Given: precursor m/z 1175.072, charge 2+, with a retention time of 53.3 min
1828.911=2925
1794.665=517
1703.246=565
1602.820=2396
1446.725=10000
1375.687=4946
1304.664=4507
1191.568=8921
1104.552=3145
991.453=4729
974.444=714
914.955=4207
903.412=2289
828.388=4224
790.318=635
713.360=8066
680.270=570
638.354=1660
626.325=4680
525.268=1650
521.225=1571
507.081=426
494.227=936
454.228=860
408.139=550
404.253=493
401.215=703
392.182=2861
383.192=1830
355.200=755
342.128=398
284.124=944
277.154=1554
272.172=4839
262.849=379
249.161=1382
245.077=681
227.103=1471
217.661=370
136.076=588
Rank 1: IYDEPEGVAALSLYDSPQEPR - almost certain, 99%
Elemental formula: C104H157N25O37
Calculated mass: 2348.1172 Da
Intensity explained: 89%
From protein: Docking protein 2 (DOK2, O60496)
Protein positions: 344-364
Precursor neutral mass: 2348.129 Da
Order taken from the database: I1-Y2, P5-E6, G7-V8, S12-L13, P17-Q18, P20-R21
Peak assignments:
| m/z | ion |
|---|---|
| 1446.725 | y13 |
| 1191.568 | y10 |
| 713.360 | y6 |
| 1375.687 | y12 |
| 272.172 | y2 |
| 991.453 | y8 |
| 626.325 | y5 |
| 1304.664 | y11 |
| 828.388 | y7 |
| 914.955 | y17²⁺ |
| 1828.911 | y17 |
| 392.182 | b3 |
| 1602.820 | y15 |
| 903.412 | b8 |
| 383.192 | PEGV internal |
| 525.268 | PEGVAA internal |
| 521.225 | b4 |
| 277.154 | b2 |
| 227.103 | EP internal |
| 249.161 | a2 |
| 284.124 | PEG internal |
| 454.228 | PEGVA internal |
| 974.444 | b9 |
| 401.215 | y3 |
| 245.077 | DE internal |
| 136.076 | Y immonium |
| 408.139 | YDE internal |
| 342.128 | DEP internal |

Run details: The sample was sourced from Homo sapiens. Tandem mass spectra were obtained by HCD.